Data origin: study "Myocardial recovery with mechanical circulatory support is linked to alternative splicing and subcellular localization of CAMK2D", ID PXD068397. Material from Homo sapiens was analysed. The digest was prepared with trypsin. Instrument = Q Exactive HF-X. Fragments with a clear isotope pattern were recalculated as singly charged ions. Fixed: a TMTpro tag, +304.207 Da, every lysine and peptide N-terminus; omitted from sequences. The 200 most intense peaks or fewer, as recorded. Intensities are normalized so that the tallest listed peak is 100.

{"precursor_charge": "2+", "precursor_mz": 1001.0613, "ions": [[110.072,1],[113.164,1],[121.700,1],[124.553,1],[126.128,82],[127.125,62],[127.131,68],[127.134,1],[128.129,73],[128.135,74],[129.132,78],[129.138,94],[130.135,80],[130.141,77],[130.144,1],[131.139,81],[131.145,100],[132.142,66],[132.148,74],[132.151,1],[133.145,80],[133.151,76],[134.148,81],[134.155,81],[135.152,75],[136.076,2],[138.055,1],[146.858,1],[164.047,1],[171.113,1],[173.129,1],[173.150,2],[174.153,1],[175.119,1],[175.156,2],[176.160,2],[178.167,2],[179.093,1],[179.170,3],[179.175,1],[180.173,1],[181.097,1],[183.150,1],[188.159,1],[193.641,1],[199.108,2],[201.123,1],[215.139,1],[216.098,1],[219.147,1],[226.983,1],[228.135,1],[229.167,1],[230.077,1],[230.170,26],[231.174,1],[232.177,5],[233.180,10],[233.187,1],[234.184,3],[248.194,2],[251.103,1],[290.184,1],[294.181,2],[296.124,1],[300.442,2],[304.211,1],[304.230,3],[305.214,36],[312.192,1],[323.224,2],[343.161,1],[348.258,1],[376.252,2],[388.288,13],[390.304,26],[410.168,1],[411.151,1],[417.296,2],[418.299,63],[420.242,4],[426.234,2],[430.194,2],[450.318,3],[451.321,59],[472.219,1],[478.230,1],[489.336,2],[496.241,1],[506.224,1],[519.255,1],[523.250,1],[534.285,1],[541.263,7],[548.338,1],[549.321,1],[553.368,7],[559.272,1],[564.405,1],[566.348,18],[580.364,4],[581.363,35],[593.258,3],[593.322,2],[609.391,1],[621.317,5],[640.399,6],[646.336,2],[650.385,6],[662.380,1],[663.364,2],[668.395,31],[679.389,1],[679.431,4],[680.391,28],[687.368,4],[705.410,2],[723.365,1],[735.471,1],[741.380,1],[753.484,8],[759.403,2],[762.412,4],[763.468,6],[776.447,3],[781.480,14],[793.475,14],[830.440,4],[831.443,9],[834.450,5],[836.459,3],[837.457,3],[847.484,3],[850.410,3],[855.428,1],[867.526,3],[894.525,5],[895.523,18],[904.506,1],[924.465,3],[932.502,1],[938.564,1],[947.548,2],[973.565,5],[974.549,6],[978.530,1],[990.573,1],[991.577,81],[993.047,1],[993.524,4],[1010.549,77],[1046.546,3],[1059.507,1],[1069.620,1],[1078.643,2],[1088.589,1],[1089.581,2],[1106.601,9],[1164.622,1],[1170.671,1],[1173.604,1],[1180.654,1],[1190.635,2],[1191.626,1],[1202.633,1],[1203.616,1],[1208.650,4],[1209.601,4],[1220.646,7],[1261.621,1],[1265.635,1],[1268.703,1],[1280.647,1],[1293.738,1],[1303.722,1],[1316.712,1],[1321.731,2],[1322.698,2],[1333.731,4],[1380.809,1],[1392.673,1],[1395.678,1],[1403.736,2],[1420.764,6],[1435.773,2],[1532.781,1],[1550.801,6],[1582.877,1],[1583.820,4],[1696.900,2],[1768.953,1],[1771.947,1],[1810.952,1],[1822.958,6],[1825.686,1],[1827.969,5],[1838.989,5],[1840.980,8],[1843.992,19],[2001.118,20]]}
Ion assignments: reporter ion 126.128; reporter ion 127.125; reporter ion 127.131; reporter ion 127.134; reporter ion 128.129; reporter ion 128.135; reporter ion 129.132; reporter ion 129.138; reporter ion 130.135; reporter ion 130.141; reporter ion 130.144; reporter ion 131.139; reporter ion 131.145; reporter ion 132.142; reporter ion 132.148; reporter ion 132.151; reporter ion 133.145; reporter ion 133.151; reporter ion 134.148; reporter ion 134.155; reporter ion 135.152; Y immonium 136.076; internal PT-28 171.113; internal SL-28 173.129; internal PT-18 181.097; internal PT 199.108; internal SL 201.123; internal TL 215.139; internal LN 228.135; internal ND 230.077; internal YS 251.103; internal PTL-18 294.181; whole tag 305.214; internal PTL 312.192; internal LND 343.161; a1 390.304; b1 418.299; internal PTLN 426.234; internal SLND 430.194; y1 451.321; internal YSLN 478.230; internal PTLND 541.263; y2-18 548.338; y2-17 549.321; a2 553.368; y2 566.348; b2 581.363; a3 640.399; b3-18 650.385; y3-18 662.380; y3-17 663.364; b3 668.395; y3 680.391; a4 753.484; b4-18 763.468; y4-17 776.447; b4 781.480; y4 793.475; a5 867.526; y5 894.525; b5 895.523; y6-18 973.565; y6-17 974.549; y6 991.577; b6-17 993.524; b6 1010.549; y7-18 1088.589; y7 1106.601; a8 1180.654; b8-18 1190.635; y8-18 1202.633; y8-17 1203.616; b8 1208.650; y8 1220.646; a9 1293.738; b9-18 1303.722; y9-17 1316.712; b9 1321.731; y9 1333.731; y10-17 1403.736; y10 1420.764; b10 1435.773; b11 1550.801; y11 1583.820; p 2001.118
Ranked matches: {"LYSLNDPTLNDK": "near certain"}
Elemental formula: C77[13C]14H147N17[15N]4O28
Calculated mass: 2000.1076 Da
Precursor error: +0.2 ppm
Cleavages seen: 11 of 11
Source protein: Popeye domain-containing protein 1 (POPDC1, Q8NE79)
Organism: Homo sapiens